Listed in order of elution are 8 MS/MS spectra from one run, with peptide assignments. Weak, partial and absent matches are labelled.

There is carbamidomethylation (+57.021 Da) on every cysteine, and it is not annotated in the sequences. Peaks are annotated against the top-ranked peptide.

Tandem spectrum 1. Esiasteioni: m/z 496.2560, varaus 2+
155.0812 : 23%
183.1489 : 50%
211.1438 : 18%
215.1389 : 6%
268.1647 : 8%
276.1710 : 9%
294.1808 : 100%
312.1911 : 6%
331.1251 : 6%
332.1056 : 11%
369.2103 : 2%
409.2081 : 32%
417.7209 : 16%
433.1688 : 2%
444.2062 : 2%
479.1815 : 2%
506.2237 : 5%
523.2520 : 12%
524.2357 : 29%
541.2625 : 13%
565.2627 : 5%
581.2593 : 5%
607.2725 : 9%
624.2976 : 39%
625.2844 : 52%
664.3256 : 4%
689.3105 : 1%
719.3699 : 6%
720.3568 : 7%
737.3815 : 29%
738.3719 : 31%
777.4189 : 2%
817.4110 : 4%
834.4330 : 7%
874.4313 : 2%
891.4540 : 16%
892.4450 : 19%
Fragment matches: none
Likeliest peptide: not identified
Precursor neutral mass: 990.497 Da

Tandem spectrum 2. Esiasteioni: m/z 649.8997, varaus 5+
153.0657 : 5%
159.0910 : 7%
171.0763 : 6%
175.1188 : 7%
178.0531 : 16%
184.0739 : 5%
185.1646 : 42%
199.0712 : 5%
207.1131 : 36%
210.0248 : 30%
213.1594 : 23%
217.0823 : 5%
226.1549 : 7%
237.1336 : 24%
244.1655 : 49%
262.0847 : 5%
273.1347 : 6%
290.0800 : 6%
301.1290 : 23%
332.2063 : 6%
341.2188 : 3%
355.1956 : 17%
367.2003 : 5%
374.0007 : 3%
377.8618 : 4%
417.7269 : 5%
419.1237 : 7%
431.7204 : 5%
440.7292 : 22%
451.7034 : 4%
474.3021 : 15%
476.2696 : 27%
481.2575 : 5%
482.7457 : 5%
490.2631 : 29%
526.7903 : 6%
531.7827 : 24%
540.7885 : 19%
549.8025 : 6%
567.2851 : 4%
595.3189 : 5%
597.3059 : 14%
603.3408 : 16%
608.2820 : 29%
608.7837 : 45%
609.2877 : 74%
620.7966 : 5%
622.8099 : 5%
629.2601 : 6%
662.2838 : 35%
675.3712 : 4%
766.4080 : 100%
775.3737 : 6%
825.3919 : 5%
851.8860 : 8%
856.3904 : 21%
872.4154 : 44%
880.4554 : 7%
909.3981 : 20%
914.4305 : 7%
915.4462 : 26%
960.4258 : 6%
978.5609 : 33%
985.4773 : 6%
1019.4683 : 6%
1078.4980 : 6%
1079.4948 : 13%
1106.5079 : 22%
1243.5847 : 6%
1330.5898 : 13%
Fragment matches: {"244.1655": "y2", "872.4154": "y7", "662.2838": "y5", "490.2631": "b9++", "237.1336": "b2", "531.7827": "b10-H2O++", "440.7292": "b8++", "1106.5079": "y9", "856.3904": "b16-NH3++", "540.7885": "b10++", "355.1956": "y3-H2O", "1330.5898": "y11", "419.1237": "internal CEE", "159.0910": "immonium W", "880.4554": "b8", "226.1549": "y2-H2O", "775.3737": "y6", "629.2601": "internal PICEE", "1019.4683": "y8", "1243.5847": "y10", "332.2063": "b3-H2O", "481.2575": "b9-H2O++", "367.2003": "b7-H2O++", "431.7204": "b8-H2O++", "620.7966": "b11++"}
Likeliest peptide: HVLKGESEVTCSTN(+0.98)GQWSHSFPICEEPK via the M+1 peak
Confidence: moderate
Next best: HVLKGESEVTCSTNGQ(+0.98)WSHSFPICEEPK via the M+1 peak [very low]
Precursor neutral mass: 3244.462 Da (M+1 peak)

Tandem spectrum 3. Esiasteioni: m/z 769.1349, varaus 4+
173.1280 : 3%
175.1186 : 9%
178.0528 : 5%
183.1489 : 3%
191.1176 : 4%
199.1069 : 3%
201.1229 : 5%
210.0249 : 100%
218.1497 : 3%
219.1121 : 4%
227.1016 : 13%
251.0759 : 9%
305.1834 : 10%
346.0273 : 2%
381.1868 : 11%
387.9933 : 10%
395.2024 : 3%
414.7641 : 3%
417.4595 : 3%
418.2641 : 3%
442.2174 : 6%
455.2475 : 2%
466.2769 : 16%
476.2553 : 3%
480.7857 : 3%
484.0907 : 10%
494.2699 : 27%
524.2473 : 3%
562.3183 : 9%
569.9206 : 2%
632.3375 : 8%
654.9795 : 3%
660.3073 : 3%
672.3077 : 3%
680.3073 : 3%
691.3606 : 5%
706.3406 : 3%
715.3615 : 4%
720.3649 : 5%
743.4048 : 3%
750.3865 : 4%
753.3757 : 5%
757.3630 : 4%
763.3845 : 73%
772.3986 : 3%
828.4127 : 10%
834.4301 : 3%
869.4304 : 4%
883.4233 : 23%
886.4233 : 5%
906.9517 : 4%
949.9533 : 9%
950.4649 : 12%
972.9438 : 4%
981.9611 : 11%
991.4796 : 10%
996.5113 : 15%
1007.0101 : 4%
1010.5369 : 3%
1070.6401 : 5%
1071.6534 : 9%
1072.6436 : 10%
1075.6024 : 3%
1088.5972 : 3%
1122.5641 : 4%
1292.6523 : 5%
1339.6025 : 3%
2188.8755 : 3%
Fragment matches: {"494.2699": "b5", "883.4233": "b8", "466.2769": "a5", "996.5113": "b9", "381.1868": "b4", "981.9611": "y18++", "828.4127": "y8", "991.4796": "y9", "305.1834": "y3", "562.3183": "y6", "442.2174": "b8++", "720.3649": "b7", "1292.6523": "y12", "691.3606": "y7", "201.1229": "y2-NH3", "715.3615": "y13++", "476.2553": "b5-H2O", "395.2024": "internal GSHI", "418.2641": "y4", "654.9795": "y18+++", "218.1497": "y2"}
Likeliest peptide: VGSHIPEYLLSGLEM(+15.99)HTSLYHESGLSAK via the M+2 peak
Confidence: very high
Chemical formula: C136H211N35O44S
Calculated monoisotopic mass: 3070.5070 Da
Share of listed intensity explained: 32%
Precursor neutral mass: 3072.510 Da (M+2 peak)

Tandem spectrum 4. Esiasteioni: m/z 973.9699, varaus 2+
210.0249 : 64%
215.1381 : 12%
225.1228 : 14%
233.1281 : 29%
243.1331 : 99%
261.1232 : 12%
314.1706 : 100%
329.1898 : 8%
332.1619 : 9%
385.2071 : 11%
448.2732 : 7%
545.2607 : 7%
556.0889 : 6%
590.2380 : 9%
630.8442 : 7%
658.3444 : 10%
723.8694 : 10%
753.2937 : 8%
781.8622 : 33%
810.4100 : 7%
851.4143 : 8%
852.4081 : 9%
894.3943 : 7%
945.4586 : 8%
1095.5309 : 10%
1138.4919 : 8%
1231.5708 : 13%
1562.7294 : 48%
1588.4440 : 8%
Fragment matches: {"314.1706": "b3", "243.1331": "b2", "1562.7294": "y12", "781.8622": "y12++", "233.1281": "internal PY-CO", "225.1228": "b2-H2O", "1231.5708": "y9", "215.1381": "a2", "261.1232": "internal PY", "385.2071": "b4", "332.1619": "internal APY", "810.4100": "y6"}
Likeliest peptide: (+27.99)-TLAAPYAEEYKEQMFK
Confidence: very low
Precursor neutral mass: 1945.925 Da

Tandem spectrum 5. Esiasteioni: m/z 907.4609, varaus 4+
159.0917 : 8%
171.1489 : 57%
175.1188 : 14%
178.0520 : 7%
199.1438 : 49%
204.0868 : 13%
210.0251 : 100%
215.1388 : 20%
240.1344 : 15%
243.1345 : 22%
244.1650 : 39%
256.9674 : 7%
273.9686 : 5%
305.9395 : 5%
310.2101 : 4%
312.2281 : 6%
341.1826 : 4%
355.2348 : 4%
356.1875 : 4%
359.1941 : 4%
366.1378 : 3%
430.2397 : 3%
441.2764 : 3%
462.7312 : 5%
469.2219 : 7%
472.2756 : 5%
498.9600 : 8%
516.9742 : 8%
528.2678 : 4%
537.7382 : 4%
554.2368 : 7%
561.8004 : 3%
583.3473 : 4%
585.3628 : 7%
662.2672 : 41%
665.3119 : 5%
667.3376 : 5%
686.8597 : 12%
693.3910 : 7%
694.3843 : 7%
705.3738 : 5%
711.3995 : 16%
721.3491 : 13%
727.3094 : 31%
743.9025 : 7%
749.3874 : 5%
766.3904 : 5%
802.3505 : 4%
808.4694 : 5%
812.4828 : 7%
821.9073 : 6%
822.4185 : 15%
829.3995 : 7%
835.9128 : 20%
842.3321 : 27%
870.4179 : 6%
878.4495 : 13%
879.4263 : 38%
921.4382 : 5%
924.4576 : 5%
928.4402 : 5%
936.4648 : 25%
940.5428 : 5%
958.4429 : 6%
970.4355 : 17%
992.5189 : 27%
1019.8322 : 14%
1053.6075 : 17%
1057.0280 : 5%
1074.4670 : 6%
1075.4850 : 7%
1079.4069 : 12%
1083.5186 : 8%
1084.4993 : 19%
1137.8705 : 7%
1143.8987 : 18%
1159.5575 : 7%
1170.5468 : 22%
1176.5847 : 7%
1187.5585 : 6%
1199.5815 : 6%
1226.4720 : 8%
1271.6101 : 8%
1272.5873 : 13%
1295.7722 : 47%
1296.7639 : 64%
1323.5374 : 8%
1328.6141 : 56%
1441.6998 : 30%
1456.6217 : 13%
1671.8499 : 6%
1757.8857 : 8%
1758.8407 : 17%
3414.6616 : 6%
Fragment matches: {"171.1489": "a2", "1328.6141": "y11", "199.1438": "b2", "879.4263": "y15++", "727.3094": "y5", "1441.6998": "y12", "992.5189": "y17++", "842.3321": "y6", "1170.5468": "y9", "835.9128": "y14++", "970.4355": "y7", "1019.8322": "y27+++", "175.1188": "y1", "878.4495": "b16++", "721.3491": "y12++", "1083.5186": "y8", "1271.6101": "y10", "554.2368": "internal PFGHD", "469.2219": "y3", "821.9073": "b15++", "870.4179": "y15-H2O++", "312.2281": "b3", "359.1941": "internal LGTS", "355.2348": "internal QLL", "441.2764": "b4", "561.8004": "b10++"}
Likeliest peptide: VVLEKPFGHDFSSAQLLSTQLGTSLKDEEMYR via the M+1 peak
Confidence: high
Chemical formula: C161H253N41O52S
Calculated monoisotopic mass: 3624.8134 Da
Share of listed intensity explained: 38%
Precursor neutral mass: 3625.814 Da (M+1 peak)

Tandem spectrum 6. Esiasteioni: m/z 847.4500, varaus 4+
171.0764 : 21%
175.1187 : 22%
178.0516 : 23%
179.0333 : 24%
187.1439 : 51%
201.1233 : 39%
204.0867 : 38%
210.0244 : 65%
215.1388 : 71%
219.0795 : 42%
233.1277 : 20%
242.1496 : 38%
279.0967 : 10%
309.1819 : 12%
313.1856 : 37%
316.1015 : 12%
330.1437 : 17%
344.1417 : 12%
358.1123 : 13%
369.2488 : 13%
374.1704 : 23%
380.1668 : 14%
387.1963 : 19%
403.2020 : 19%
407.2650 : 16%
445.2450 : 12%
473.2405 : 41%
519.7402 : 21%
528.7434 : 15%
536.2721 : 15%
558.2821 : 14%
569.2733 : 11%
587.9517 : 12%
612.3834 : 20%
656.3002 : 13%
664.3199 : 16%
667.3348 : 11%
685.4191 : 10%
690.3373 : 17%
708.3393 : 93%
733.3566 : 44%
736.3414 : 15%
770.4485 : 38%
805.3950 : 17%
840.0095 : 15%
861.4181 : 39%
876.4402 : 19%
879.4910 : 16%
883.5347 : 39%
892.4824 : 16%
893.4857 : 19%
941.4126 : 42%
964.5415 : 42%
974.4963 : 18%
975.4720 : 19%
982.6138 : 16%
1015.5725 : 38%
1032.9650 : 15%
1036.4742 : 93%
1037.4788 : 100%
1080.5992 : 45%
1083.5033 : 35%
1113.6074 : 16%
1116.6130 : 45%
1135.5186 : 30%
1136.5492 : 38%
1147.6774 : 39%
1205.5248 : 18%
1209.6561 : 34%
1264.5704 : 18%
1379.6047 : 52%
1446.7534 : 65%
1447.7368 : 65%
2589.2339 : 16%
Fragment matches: {"1037.4788": "b9-H2O", "708.3393": "b6", "1446.7534": "y26++", "1080.5992": "y19++", "964.5415": "y17++", "1147.6774": "y10", "1136.5492": "b10-H2O", "519.7402": "b9-NH3++", "403.2020": "b7++", "690.3373": "b6-H2O", "805.3950": "b7", "407.2650": "y3", "380.1668": "b3", "569.2733": "b10-NH3++"}
Likeliest peptide: NQHLTNPYSVAMTSYALAFKGQLNKSILFK via the M+2 peak
Confidence: moderate
Next best: NQHLTNPYSVAMTSYALAFKGQLN(+0.98)KSILFK via the M+1 peak [very low]
Precursor neutral mass: 3385.771 Da (M+2 peak)

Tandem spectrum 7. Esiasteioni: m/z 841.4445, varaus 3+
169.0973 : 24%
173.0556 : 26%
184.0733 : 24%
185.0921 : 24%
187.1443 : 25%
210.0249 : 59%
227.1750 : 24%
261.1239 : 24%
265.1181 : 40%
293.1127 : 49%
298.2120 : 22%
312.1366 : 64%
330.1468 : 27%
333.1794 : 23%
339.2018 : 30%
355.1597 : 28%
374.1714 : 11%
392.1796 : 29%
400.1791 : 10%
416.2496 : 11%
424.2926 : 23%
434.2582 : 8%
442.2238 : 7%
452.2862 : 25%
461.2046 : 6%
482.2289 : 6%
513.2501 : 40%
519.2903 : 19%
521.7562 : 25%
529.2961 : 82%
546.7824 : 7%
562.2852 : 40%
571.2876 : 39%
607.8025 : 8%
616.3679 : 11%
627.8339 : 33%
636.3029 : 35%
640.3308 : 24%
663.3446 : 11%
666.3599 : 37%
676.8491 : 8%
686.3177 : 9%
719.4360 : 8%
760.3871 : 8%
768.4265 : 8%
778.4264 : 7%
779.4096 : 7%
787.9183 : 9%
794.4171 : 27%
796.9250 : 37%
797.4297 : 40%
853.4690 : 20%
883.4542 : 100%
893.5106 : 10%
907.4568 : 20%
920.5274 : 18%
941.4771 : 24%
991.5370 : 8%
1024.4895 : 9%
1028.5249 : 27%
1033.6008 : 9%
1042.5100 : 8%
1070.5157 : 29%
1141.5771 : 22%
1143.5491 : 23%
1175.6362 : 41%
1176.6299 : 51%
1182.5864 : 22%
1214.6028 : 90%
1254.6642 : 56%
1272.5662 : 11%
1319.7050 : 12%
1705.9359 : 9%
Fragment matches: {"666.3599": "y6", "794.4171": "y7", "1028.5249": "y9", "941.4771": "y8", "1143.5491": "y10", "519.2903": "y5", "920.5274": "b8", "1033.6008": "b9"}
Likeliest peptide: IAALKPYYLLTEDSFQFSVSAR via the M+3 peak
Confidence: high
Chemical formula: C118H179N27O34
Calculated monoisotopic mass: 2518.3108 Da
Share of listed intensity explained: 10%
Precursor neutral mass: 2521.312 Da (M+3 peak)

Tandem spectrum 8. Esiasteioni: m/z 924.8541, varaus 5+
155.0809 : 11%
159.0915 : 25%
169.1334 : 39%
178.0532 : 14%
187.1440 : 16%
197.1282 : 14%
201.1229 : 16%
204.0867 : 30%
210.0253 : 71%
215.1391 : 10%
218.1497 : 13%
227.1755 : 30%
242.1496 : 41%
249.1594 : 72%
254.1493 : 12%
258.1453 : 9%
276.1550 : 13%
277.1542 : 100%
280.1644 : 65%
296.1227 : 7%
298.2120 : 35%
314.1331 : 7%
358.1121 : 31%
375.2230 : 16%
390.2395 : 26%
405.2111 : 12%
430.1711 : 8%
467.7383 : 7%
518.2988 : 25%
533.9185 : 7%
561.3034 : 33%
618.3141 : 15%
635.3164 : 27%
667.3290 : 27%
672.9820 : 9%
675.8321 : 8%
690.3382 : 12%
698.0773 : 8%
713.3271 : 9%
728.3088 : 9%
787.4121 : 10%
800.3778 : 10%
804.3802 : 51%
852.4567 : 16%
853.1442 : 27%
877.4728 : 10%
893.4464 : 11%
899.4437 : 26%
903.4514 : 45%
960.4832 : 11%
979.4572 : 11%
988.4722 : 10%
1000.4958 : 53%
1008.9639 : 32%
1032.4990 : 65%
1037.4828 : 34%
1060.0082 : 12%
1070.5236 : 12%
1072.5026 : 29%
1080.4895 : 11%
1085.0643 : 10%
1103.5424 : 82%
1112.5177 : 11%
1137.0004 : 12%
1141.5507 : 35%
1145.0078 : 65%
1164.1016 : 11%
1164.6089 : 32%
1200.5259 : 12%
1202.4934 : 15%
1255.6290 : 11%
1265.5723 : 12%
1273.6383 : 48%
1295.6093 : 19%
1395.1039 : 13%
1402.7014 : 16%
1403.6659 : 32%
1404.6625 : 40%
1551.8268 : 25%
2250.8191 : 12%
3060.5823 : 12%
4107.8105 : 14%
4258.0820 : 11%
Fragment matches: {"277.1542": "b2", "1103.5424": "y9", "249.1594": "a2", "1032.4990": "y8", "804.3802": "y6", "1273.6383": "y11", "903.4514": "y7", "242.1496": "internal GLA", "561.3034": "y4", "1403.6659": "b24++", "1072.5026": "y19++", "390.2395": "b3", "159.0915": "immonium W", "518.2988": "b4", "1295.6093": "b22++", "375.2230": "y3", "1402.7014": "y12", "276.1550": "y2", "405.2111": "internal YLQ", "690.3382": "y5", "1255.6290": "y11-H2O", "1112.5177": "b19-NH3++", "258.1453": "y2-H2O", "430.1711": "internal NEW", "314.1331": "internal SEP", "296.1227": "internal SEP-H2O"}
Likeliest peptide: LYLQPGFEPKPEFVHQSQDAYDSEPVTLEGLAEVNEWVEK via the M+2 peak
Confidence: high
Chemical formula: C211H309N49O68
Calculated monoisotopic mass: 4617.2228 Da
Share of listed intensity explained: 41%
Precursor neutral mass: 4619.234 Da (M+2 peak)

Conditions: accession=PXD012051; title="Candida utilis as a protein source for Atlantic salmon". The sample material stems from Salmo salar. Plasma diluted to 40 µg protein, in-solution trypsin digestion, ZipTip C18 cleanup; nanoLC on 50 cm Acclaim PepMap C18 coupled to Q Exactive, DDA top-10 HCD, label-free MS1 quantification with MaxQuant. Sample details: material: blood plasma. The enzyme used for digestion was trypsin. The mass spectrometer used for acquisition was Q Exactive.